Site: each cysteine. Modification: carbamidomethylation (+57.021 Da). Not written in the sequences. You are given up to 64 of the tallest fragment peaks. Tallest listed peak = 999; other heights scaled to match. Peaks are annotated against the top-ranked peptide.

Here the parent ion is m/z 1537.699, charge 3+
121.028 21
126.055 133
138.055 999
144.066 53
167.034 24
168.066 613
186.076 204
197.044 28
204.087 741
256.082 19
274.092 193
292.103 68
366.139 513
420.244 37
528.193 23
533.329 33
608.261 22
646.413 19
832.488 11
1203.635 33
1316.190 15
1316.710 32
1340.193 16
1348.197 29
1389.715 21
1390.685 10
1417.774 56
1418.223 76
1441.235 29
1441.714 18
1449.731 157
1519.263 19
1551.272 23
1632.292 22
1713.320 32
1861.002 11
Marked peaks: ox HexNAc fragment 138.055; ox HexNAc fragment 144.066; ox HexNAc-2H2O 168.066; ox HexNAc-H2O 186.076; ox HexNAc 204.087; ox NeuAc-H2O 274.092; ox NeuAc 292.103; ox HexHexNAc 366.139; y4 420.244; ox Hex2HexNAc 528.193; y5 533.329; b5 608.261; y6 646.413; y7 832.488; y10 1203.635; y11 1316.710; Y0^2 1348.197; Y1^2 1449.731; Y2^2 1551.272; Y3^2 1632.292; Y4^2 1713.320; y17 1861.002
Proposed sequence: M[Oxidation]VSHHN[Glycan:HexNAc4Hex5NeuAc1]LTTGATLINEQWLLTTAK selected as M+2 (probable, 90%)
Modifications: oxidation on M1 and an N-glycan of composition HexNAc4Hex5NeuAc1 on N6
Formula: C191H310N38O90S
Theoretical neutral mass: 4608.0570 Da
Share of listed intensity explained: 89%
Bond coverage: 8 of 23
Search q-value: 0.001
Order not shown by the fragments: M1-H5, N6-L7, T8-L13, N15-Q17, T21-K24

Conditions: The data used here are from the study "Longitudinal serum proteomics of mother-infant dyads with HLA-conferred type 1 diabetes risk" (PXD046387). Species sampled: Homo sapiens. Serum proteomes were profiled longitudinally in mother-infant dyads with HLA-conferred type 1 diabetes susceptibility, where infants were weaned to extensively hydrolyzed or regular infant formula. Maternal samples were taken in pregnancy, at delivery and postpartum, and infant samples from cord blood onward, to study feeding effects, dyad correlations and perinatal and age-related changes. The sample: material: serum; clinical group: HLA-conferred type 1 diabetes risk. Digestion of the proteins employed trypsin. Acquisition details: instrument Q Exactive HF, fragmentation HCD.